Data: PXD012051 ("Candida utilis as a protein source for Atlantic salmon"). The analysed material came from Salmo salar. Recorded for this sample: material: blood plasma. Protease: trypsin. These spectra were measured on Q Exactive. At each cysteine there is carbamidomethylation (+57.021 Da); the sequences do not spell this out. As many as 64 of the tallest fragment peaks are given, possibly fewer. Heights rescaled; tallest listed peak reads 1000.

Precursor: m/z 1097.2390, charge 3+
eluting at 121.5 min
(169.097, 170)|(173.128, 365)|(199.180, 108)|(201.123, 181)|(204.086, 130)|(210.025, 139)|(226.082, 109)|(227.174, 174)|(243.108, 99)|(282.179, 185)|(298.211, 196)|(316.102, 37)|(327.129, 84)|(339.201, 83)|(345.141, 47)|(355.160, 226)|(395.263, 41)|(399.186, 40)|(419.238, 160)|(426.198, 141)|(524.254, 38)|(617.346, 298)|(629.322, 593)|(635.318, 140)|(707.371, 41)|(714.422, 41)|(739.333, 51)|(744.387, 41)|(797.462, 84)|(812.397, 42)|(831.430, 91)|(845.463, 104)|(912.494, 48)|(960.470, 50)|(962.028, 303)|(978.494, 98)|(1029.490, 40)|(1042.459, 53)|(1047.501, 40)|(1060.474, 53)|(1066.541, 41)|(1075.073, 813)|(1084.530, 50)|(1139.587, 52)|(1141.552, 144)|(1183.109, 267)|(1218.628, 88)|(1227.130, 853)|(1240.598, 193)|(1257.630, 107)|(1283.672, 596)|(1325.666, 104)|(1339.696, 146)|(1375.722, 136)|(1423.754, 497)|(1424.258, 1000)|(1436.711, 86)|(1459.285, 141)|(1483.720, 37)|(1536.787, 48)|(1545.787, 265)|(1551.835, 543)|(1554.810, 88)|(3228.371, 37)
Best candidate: TVGDAPALLSSEPEPIQTLIPLSMPDANTRR
Probability correct: 90%
Next best: none
Calculated monoisotopic mass: 3288.7024 Da
Precursor mass error: -2.2 ppm
Matched intensity: 60%
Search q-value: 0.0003
Source protein: Complement component C9 (c9, A0A1S3LT49)
Protein positions: 460-490
Residues whose order the peaks leave open: T1-V2, G3-D4, P6-A7, L8-S10, P13-E14, P15-I20, P21-L22, M24-D26, A27-R31
Annotated peaks: y5 = 617.35; y8 = 960.47; y9 = 1047.50; y9(2+) = 524.25; y11 = 1257.63; y11(2+) = 629.32; y17(2+) = 962.03; y19(2+) = 1075.07; y20(2+) = 1139.59; y21(2+) = 1183.11; y24(2+) = 1339.70; y26(2+) = 1423.75; y27(2+) = 1459.29; b2 = 201.12; b12 = 1141.55; y7-17 = 812.40; y9-18 = 1029.49; y11-17 = 1240.60; y19-17(2+) = 1066.54; y29-17(2+) = 1536.79; b4-18 = 355.16; b5-18 = 426.20; b8-18 = 707.37; a2 = 173.13; internal AP = 169.10; internal LL-28 = 199.18; internal LL = 227.17; internal PAL = 282.18; internal ALL = 298.21; internal PIQ = 339.20; internal PALL = 395.26; y26(2+) 13C = 1424.26